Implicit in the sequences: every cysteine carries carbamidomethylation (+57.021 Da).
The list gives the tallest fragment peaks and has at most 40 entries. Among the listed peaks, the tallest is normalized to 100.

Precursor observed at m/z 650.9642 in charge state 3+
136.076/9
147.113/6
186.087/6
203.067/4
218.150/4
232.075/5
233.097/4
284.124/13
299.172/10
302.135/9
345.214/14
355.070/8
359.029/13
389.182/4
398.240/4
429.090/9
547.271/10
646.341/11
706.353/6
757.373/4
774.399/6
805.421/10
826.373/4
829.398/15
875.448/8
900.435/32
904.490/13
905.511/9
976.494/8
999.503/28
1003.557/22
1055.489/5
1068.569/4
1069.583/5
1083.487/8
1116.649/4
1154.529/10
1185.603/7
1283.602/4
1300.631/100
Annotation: 147.113 y(1)+, 345.214 y(3)+, 547.271 y(5)+, 646.341 y(6)+, 774.399 y(7)+, 875.448 y(8)+, 976.494 y(9)+, 757.373 y(7)-NH3+, 233.097 a(2)+, 136.076 immonium Y
Peptide: EMAYFTTMTTQVSDPTK [probable, 90%]
Modified residues: none
Explained intensity: 18%
Backbone bonds with an ion: 7 of 16
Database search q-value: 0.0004
Protein match: dihydrofolate reductase (LOC113504124, A0A7E5WNX6)
Precursor neutral mass: 1949.871 Da
Residues the ladder does not order: E1-M8, S13-D14, P15-T16

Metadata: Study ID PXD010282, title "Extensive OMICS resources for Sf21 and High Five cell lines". The study covers Spodoptera frugiperda and Trichoplusia ni. The sample: strain: High Five; material: cells; extract: tryptic peptides, high pH reversed-phase prefractionated; method: MaxQuant Andromeda peak list, HCD FTMS. Digest: trypsin. Processing: isotope clusters collapsed and converted to charge 1; other peaks left as measured.